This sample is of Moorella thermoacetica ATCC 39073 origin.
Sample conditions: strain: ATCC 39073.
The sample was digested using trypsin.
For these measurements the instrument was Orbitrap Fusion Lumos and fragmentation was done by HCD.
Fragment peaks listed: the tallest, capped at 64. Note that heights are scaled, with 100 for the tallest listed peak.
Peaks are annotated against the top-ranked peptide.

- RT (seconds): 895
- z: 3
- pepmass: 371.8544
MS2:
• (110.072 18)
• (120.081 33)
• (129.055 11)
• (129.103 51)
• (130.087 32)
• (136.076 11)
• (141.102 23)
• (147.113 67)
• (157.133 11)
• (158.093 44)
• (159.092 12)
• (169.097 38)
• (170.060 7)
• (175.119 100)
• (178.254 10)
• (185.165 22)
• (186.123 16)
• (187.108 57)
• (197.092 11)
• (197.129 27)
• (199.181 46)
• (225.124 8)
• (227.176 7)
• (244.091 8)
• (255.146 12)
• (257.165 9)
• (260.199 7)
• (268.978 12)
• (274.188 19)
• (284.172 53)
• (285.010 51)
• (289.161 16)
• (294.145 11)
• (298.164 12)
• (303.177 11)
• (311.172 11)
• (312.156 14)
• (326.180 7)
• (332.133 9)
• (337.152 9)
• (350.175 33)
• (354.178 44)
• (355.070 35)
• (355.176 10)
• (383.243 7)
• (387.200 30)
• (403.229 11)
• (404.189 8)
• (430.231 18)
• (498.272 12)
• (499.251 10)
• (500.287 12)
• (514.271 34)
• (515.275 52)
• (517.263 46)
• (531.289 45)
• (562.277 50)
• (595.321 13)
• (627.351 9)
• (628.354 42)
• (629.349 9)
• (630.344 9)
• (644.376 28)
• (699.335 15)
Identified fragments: 110.07: Imm-H, 158.09: y1-NH3, 169.10: b2-H2O, 175.12: y1, 187.11: b2, 303.18: y2, 350.18: y6++, 562.28: y5, 699.34: y6
Candidates, best first:
  VSDIHGMAQR - near certain
Modified residues: none | Mass error: +1.5 ppm | Share of listed intensity explained: 24%